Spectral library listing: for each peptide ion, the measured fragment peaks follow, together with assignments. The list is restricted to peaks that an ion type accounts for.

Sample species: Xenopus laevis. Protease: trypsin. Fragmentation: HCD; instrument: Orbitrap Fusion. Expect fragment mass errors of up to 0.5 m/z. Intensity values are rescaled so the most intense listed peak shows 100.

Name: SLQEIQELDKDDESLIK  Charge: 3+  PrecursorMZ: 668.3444
129.1 36 y1-H2O+
147.2 19 y1+
173.1 100 a2+
201.1 26 b2+
242.2 11 y2-H2O+
260.2 13 y2+
329.2 10 b3+
460.2 11 y4+
596.1 30 y15-H2O+++ or y15-NH3+++
717.0 18 y12++
772.3 20 b13++
773.5 37 y13++
819.4 10 y7+
838.0 32 y14++
893.2 28 y15-H2O++
902.0 28 y15++
947.5 11 y8+
1062.4 12 y9+
1175.6 11 y10+
Conf.: 99%

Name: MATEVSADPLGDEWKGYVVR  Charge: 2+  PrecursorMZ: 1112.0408
175.1 16 y1+ or a2+
203.2 12 b2+
274.2 9 y2+
304.1 12 b3+
373.1 16 y3+
415.1 23 b4-H2O+
433.2 29 b4+
504.2 8 a5+
514.2 19 b5-H2O+
532.2 18 b5+
593.3 16 y5+
710.0 41 y12++
721.4 12 y6+
787.3 11 b8-H2O+
805.3 15 b8+
896.1 15 y16++
907.5 12 y7+
1011.5 11 y18++
1036.6 20 y8+
1037.8 9 y8+ iso1
1208.6 15 y10+
1418.7 100 y12+
1419.7 87 y12+ iso1
1533.7 15 y13+
1604.8 11 y14+
1691.8 14 y15+
1692.9 18 y15+ iso1
Conf.: 99%

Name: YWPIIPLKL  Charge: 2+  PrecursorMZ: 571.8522
159.1 21 imm(W)
242.3 5 y2-H2O+
260.2 28 y2+
322.1 73 a2+
350.0 32 b2+
397.3 29 y7++
452.3 11 y4-H2O+
470.3 100 y4+
471.4 35 y4+ iso1
583.4 24 y5+
584.6 11 y5+ iso1
696.4 5 y6+
793.5 63 y7+
794.5 39 y7+ iso1
Conf.: 99%